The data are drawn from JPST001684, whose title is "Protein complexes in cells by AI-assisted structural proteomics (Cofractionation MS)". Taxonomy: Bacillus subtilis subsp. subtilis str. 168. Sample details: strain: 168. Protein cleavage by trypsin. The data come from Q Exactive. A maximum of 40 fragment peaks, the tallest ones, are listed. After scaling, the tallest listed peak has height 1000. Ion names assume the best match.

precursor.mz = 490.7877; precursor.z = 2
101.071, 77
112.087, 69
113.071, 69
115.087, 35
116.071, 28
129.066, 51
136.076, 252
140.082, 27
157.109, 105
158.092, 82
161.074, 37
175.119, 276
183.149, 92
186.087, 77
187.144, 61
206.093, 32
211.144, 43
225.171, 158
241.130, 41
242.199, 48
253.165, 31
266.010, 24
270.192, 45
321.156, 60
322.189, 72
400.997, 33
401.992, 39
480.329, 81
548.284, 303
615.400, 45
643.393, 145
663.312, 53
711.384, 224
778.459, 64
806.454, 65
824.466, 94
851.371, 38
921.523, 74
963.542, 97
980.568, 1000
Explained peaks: 175.12 y(1)+, 711.38 y(5)+, 824.47 y(6)+, 270.19 b(2)+, 480.33 b(4)+, 643.39 b(5)+, 806.45 b(6)+, 157.11 y(1)-H2O+, 158.09 y(1)-NH3+, 321.16 y(2)-NH3+, 253.17 b(2)-NH3+, 242.20 a(2)+, 615.40 a(5)+, 778.46 a(6)+, 980.57 precursor+, 112.09 immonium R-NH3, 136.08 immonium Y
Proposed sequence: RLPLYYR [almost certain]
Molecular formula: C47H73N13O10
Calculated monoisotopic mass: 979.5603 Da
Matched intensity: 63%
Backbone bonds with an ion: 5 of 6
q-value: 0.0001
Protein match: Redox-sensing transcriptional repressor Rex (rex, O05521)
Protein positions: 15-21
Taxon: Bacillus subtilis